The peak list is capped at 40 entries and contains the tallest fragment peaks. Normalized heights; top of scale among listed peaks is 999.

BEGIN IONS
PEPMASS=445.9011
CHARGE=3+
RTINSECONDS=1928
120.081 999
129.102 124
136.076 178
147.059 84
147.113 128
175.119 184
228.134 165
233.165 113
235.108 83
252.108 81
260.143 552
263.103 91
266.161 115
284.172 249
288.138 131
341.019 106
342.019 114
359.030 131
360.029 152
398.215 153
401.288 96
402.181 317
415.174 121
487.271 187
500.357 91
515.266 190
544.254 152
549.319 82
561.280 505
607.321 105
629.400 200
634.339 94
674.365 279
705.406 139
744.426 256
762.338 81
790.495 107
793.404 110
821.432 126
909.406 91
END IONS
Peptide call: (carb)-MIGGLFIYNHK (0.85); none of these (0.15)
Modified residues: carbamylation on the N-terminus | Formula: C62H94N16O15S | Theoretical neutral mass: 1334.6805 Da | Precursor mass error: +0.7 ppm | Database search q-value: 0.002 | Protein: AP-2 complex subunit mu (AP2M1, Q96CW1) | Residues the ladder does not order: M1-I2
Marked peaks:
- 120.08: F immonium
- 260.14: a2
- 561.28: y4
- 402.18: b4
- 674.37: y5
- 284.17: y2
- 515.27: b5
- 487.27: a5
- 136.08: Y immonium
- 228.13: int IGG
- 398.22: y3
- 544.25: y4-NH3
- 288.14: b2
- 147.11: y1
- 821.43: y6
- 129.10: y1-H2O
- 415.17: int YNH
- 266.16: y2-H2O
- 147.06: a1
- 252.11: int NH

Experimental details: The sample was obtained from Homo sapiens. The sample: strain: HEK-293T; material: cells; genotype: Flag empty vector; treatment: anti-Flag immunoprecipitation; time: 48 h after transfection; extract: Flag M2-agarose pull-down, SDS-PAGE. Digest: trypsin. The peptide ions were fragmented by HCD; the mass spectrometer was Orbitrap Fusion Lumos.